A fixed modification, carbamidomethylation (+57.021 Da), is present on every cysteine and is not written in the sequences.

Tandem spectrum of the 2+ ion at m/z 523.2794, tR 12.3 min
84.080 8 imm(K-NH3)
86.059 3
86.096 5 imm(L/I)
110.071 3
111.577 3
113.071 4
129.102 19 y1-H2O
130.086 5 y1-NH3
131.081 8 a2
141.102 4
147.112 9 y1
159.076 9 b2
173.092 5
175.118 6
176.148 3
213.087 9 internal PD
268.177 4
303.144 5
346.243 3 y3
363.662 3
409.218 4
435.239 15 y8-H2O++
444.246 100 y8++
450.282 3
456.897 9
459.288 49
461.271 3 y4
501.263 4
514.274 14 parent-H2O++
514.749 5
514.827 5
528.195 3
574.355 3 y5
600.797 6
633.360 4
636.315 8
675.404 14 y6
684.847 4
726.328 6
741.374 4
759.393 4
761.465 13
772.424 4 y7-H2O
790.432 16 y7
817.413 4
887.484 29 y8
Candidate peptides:
1. GTPDTIDKAK - very high
Mods: none | Elemental formula: C44H76N12O17 | Theoretical neutral mass: 1044.5451 Da | Mass error: -0.9 ppm | Explained intensity: 61% | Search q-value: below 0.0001 | Protein: Domain K-type RNA binding proteins family protein (TGME49_235930, A0A125YQ54) | Protein's organism: Toxoplasma gondii

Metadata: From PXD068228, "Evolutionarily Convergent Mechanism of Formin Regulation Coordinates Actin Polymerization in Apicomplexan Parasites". Sample: Toxoplasma gondii ME49. Sample details: strain: ME49; extract: in-gel tryptic digest. Digest: trypsin. Recorded on Orbitrap Eclipse.